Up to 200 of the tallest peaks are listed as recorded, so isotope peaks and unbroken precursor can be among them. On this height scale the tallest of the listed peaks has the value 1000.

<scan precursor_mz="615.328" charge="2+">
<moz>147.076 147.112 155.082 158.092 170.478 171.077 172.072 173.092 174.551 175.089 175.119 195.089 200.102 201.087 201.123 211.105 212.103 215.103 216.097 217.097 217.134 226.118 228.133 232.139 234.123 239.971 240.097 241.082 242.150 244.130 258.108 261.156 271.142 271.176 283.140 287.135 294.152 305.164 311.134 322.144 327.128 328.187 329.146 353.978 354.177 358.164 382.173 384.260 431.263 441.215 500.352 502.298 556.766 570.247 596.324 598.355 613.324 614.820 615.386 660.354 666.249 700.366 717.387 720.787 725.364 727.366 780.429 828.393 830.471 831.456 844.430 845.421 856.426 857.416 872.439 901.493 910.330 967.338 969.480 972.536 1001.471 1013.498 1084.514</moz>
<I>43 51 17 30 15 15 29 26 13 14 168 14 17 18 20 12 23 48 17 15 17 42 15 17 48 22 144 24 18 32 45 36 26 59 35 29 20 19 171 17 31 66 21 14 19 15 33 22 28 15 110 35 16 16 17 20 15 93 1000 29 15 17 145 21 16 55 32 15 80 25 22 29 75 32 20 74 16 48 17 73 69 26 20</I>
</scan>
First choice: EQAALSQANGIK 99%
Mods: none; Molecular formula: C51H88N16O19; Calculated monoisotopic mass: 1228.6412 Da; Share of listed intensity explained: 23%; Bond coverage: 7 of 11; Precursor neutral mass: 1228.641 Da
Peak identities:
| m/z | ion |
|---|---|
| 147.11 | y(1) |
| 240.10 | b(2)-H2O |
| 241.08 | b(2)-NH3 |
| 258.11 | b(2) |
| 287.14 | int(SQA) |
| 311.13 | b(3)-H2O |
| 329.15 | b(3) |
| 382.17 | b(4)-H2O |
| 431.26 | y(4) |
| 502.30 | y(5) |
| 613.32 | y(6)-NH3 |
| 700.37 | y(7)-NH3 |
| 717.39 | y(7) |
| 830.47 | y(8) |
| 972.54 | y(10) |

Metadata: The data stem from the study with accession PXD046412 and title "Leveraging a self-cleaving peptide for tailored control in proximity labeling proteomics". Biological source: Homo sapiens. Recorded for this sample: material: cells; extract: streptavidin pull-down of biotinylated proteins. The digesting enzyme was trypsin. Instrument: Q Exactive HF. Charge deconvolution was applied to those fragments whose charge was readable.